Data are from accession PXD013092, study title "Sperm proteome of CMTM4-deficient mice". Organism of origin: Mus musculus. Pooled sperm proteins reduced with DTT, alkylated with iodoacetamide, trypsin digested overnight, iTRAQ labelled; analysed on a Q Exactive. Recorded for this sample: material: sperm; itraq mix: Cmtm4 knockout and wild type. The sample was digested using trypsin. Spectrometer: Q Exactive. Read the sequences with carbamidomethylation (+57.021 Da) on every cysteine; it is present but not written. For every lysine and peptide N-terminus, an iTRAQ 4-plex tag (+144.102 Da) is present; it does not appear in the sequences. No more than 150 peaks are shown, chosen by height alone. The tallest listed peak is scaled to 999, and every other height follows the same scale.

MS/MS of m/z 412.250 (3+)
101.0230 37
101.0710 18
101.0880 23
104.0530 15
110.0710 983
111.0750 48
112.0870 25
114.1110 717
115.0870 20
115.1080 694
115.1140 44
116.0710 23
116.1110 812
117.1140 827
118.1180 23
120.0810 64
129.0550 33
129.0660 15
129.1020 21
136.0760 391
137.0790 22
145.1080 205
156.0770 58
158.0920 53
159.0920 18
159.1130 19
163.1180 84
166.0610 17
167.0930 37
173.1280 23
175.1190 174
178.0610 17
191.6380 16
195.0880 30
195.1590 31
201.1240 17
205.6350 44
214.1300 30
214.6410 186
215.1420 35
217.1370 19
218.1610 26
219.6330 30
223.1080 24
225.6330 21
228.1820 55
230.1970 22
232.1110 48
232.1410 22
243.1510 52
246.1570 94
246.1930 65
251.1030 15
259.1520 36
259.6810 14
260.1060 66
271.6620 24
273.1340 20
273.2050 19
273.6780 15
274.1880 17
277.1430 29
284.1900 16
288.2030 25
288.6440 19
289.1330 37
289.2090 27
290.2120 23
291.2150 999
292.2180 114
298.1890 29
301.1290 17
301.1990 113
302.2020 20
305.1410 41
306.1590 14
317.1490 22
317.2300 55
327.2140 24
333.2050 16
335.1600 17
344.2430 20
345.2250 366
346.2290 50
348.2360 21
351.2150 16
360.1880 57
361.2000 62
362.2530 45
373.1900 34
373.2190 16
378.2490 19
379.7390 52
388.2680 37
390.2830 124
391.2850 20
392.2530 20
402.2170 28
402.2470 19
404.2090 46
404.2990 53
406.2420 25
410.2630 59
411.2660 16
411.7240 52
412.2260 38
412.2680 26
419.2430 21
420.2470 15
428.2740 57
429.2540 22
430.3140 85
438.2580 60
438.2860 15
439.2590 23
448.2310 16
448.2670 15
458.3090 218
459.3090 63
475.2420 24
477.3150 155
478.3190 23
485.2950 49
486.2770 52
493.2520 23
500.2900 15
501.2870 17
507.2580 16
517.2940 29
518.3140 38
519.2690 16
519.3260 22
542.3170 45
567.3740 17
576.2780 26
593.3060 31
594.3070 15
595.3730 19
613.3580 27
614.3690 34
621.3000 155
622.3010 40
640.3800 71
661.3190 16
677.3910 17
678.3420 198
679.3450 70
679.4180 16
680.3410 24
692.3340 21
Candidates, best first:
  TVIHYSVK [confident, 99%]
PTMs: only the fixed ones
Formula: C52[13C]6H95N13[15N]2O14
Share of listed intensity explained: 64%
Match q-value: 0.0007
Observed mass: 1233.728 Da
Fragment matches:
| m/z | ion |
|---|---|
| 110.0710 | immonium H |
| 111.0750 | immonium H isotope |
| 114.1110 | reporter ion |
| 115.1080 | reporter ion |
| 115.1140 | reporter ion |
| 116.1110 | reporter ion |
| 117.1140 | reporter ion |
| 118.1180 | reporter ion isotope |
| 136.0760 | immonium Y |
| 137.0790 | immonium Y isotope |
| 145.1080 | cleaved tag |
| 218.1610 | a1 |
| 223.1080 | int. YS-CO |
| 246.1570 | b1 |
| 251.1030 | int. YS |
| 273.1340 | int. HY-CO |
| 273.2050 | y1-H2O |
| 274.1880 | y1-NH3 |
| 291.2150 | y1 |
| 292.2180 | y1 isotope |
| 298.1890 | b4++ |
| 301.1290 | int. HY |
| 317.2300 | a2 |
| 327.2140 | b2-H2O |
| 345.2250 | b2 |
| 346.2290 | b2 isotope |
| 390.2830 | y2 |
| 391.2850 | y2 isotope |
| 430.3140 | a3 |
| 458.3090 | b3 |
| 459.3090 | b3 isotope |
| 477.3150 | y3 |
| 478.3190 | y3 isotope |
| 567.3740 | a4 |
| 595.3730 | b4 |
| 640.3800 | y4 |